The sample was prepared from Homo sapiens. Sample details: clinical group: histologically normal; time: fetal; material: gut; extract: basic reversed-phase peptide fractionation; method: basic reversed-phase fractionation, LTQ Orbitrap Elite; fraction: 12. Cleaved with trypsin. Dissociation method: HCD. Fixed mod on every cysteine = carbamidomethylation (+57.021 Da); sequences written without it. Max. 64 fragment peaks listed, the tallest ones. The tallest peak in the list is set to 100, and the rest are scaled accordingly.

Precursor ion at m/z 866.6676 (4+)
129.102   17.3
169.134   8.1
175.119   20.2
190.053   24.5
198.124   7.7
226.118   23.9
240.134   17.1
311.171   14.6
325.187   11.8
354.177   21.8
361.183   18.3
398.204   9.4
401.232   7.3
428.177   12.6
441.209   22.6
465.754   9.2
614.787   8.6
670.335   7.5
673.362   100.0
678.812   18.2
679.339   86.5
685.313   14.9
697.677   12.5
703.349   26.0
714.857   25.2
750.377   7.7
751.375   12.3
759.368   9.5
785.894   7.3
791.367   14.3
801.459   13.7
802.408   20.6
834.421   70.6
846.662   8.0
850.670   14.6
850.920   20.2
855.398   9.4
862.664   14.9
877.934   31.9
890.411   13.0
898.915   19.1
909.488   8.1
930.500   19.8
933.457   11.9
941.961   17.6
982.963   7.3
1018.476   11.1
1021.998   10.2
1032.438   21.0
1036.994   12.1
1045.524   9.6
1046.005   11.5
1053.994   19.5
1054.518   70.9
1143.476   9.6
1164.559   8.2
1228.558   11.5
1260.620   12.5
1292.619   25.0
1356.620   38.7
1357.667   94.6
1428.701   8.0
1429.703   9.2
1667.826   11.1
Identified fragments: 175.12 = y1, 190.05 = b1, 198.12 = internal-QP-CO, 226.12 = internal-QP, 240.13 = internal-PAA, 311.17 = internal-PAAA, 325.19 = internal-PVQ, 354.18 = internal-QPQ, 401.23 = y7++, 428.18 = internal-PGGTD, 441.21 = internal-PQQS, 465.75 = y8++, 614.79 = b11++, 670.34 = y13-H2O++, 673.36 = y6, 678.81 = b12++, 679.34 = y13++, 703.35 = y21+++, 714.86 = y14++, 750.38 = y15++, 785.89 = y16++, 791.37 = b14++, 801.46 = y7, 834.42 = y17++, 850.67 = parent-CH4SO++++, 850.92 = parent-CH4SO++++ isotope, 855.40 = b15++, 877.93 = y18++, 890.41 = b16-NH3++, 898.92 = b16++, 930.50 = y8, 933.46 = y19-NH3++, 941.96 = y19++, 982.96 = b18++, 1018.48 = b19++, 1032.44 = b9, 1045.52 = y9, 1046.01 = y21-NH3++, 1053.99 = b20++, 1054.52 = y21++, 1164.56 = b11-CH4SO, 1228.56 = b11, 1260.62 = y12, 1292.62 = b12-CH4SO, 1356.62 = b12, 1357.67 = y13, 1428.70 = y14, 1429.70 = y14 isotope, 1667.83 = y17
Peptide candidates:
1. (+42.01)-M(+15.99)EEGGRDKAPVQPQQSPAAAPGGTDEKPSGKER, 98%
Modifications: acetylation on the N-terminus and oxidation on M1
Chemical formula: C142H231N45O54S
Matched intensity: 86%
Protein match: 26S proteasome non-ATPase regulatory subunit 2 (PSMD2, Q13200)
Species: Homo sapiens
Observed mass: 3462.641 Da